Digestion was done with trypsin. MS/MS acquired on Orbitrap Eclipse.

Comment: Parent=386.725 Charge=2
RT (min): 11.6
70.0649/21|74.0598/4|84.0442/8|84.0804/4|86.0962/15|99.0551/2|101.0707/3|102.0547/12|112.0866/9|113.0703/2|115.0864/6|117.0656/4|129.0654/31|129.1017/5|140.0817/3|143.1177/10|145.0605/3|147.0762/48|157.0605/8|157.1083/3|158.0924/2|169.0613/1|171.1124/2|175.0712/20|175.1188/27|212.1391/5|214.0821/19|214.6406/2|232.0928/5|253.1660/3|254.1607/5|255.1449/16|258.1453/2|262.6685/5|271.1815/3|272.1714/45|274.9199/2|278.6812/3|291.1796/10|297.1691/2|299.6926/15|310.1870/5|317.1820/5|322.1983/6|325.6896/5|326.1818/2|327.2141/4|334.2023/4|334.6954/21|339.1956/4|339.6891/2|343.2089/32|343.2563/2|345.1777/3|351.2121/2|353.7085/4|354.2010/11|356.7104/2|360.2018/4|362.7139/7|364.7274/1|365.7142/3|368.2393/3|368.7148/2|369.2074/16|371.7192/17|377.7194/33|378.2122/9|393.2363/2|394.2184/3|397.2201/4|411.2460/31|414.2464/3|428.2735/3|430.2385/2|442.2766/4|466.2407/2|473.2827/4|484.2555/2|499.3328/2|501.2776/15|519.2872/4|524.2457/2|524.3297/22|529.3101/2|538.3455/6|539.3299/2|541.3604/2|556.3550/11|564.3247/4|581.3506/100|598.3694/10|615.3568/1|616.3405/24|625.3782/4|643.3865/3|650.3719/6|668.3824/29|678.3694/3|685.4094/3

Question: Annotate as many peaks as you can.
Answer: 175.1188 y1 +R; 272.1714 y2 +P; 428.2735 y3 +R; 541.3604 y4 +L; 271.1815 y4++; 299.6926 y5++ +G; 685.4094 y6 +S; 343.2089 y6++; 175.0712 b2 +SS; 232.0928 b3 +G; 345.1777 b4 +L; 501.2776 b5 +R; 157.1083 y1-H2O; 158.0924 y1-NH3; 254.1607 y2-H2O; 255.1449 y2-NH3; 411.2460 y3-NH3; 524.3297 y4-NH3; 262.6685 y4-NH3++; 581.3506 y5-NH3; 291.1796 y5-NH3++; 668.3824 y6-NH3; 334.2023 y6-H2O++; 334.6954 y6-NH3++; 157.0605 b2-H2O; 214.0821 b3-H2O; 484.2555 b5-NH3; 147.0762 a2; 317.1820 a4; 473.2827 a5; 377.7194 prec-H2O++; 378.2122 prec-NH3++; 117.0656 int SG-CO; 143.1177 int GL-CO; 145.0605 int SG; 171.1124 int GL; 258.1453 int SGL; 327.2141 int GLR; 414.2464 int SGLR; 70.0649 immonium P; 86.0962 immonium L/I; 112.0866 immonium R-NH3

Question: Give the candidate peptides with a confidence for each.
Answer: SSGLRPR - 0.99

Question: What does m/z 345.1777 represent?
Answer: The signal at m/z 345.1777 corresponds to b4, namely the first 4 residues (SSGL), charge 1+.

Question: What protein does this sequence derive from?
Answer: Magnesium transporter (KIW84_057140, A0A9D4X523, Pisum sativum), residues 148 to 154.